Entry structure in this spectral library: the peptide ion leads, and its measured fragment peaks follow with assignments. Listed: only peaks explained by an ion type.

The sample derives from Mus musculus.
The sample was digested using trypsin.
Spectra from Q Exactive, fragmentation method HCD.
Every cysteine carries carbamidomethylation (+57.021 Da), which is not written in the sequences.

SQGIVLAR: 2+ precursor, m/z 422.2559
(86.097,100%) [L/I immonium] (628.412,38%) [y6] (72.081,36%) [V immonium] (216.097,35%) [b2] (60.045,32%) [a1]
(175.119,25%) [y1] (458.310,25%) [y4] (84.045,24%) [Q-NH3 immonium] (359.240,10%) [y3] (273.120,10%) [b3]
(199.070,8%) [b2-NH3]
Confidence in the match: 98%

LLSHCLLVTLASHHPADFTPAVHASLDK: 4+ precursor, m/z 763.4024
(937.512,100%) [y9] (469.258,68%) [y9^2+] (670.352,40%) [y6] (1058.045,26%) [y20^2+] (724.381,24%) [b6]
(837.465,22%) [b7] (769.418,19%) [y7] (791.934,19%) [b14^2+] (533.295,18%) [y5] (677.349,18%) [y13-H2O^2+]
(840.466,17%) [y8] (1048.545,17%) [b19-H2O^2+] (622.997,16%) [b17^3+ isotope] (705.702,16%) [y20^3+] (734.874,16%) [y14^2+]
(1007.027,15%) [b18^2+] (335.679,14%) [y6^2+] (672.016,14%) [y19^3+] (1468.745,14%) [y14] (611.293,13%) [b5]
(933.502,12%) [b17^2+] (622.659,12%) [b17^3+] (936.525,12%) [b8] (225.098,11%) [internal SH] (1057.550,11%) [b19^2+]
(705.365,10%) [b19^3+] (1038.570,10%) [y10] (519.790,9%) [y10^2+] (262.140,9%) [y2] (462.256,9%) [y4]
(227.175,8%) [b2] (758.894,8%) [parent-H2O^4+] (433.194,8%) [internal ASHH] (950.969,8%) [y18^2+] (1300.651,7%) [y12]
(519.293,7%) [b9^2+]
Confidence in the match: 99%